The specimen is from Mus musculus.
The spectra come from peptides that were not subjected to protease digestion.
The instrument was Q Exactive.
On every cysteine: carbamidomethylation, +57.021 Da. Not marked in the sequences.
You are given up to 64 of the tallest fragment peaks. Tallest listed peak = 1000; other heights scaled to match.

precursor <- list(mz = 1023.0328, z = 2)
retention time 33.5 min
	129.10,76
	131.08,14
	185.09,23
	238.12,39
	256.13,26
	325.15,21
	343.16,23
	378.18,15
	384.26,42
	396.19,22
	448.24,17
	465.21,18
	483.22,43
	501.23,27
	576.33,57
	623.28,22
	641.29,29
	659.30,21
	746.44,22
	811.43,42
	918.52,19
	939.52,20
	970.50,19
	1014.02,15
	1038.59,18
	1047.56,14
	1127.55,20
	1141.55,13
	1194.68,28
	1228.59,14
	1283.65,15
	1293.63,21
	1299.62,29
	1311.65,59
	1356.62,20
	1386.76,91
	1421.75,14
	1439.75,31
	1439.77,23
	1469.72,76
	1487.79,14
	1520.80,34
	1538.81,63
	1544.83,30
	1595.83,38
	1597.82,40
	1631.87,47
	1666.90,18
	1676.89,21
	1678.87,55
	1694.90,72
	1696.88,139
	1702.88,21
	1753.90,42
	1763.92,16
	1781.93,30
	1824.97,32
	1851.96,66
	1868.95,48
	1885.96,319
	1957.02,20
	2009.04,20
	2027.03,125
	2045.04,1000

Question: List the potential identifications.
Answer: SAPSASGTPNKETAGLKVGVSS
Certainty: secure
Alternative assignments: n/a

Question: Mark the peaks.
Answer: a2 at 131.08, b3-H2O at 238.12, b3 at 256.13, b4-H2O at 325.15, b4 at 343.16, KVGV internal at 384.26, b5-H2O at 396.19, y5 at 448.24, b6-H2O at 483.22, b6 at 501.23, y6 at 576.33, b8-H2O at 641.29, b8 at 659.30, y8 at 746.44, y10 at 918.52, b21++ at 970.50, precursor-H2O++ at 1014.02, y11 at 1047.56, b12 at 1127.55, b13 at 1228.59, b14 at 1299.62, b15 at 1356.62, y14 at 1386.76, b16 at 1469.72, y15 at 1487.79, y16 at 1544.83, b17 at 1597.82, y17 at 1631.87, b18-H2O at 1678.87, b18 at 1696.88, y18 at 1702.88, b19 at 1753.90, y20-H2O at 1868.95, precursor at 2045.04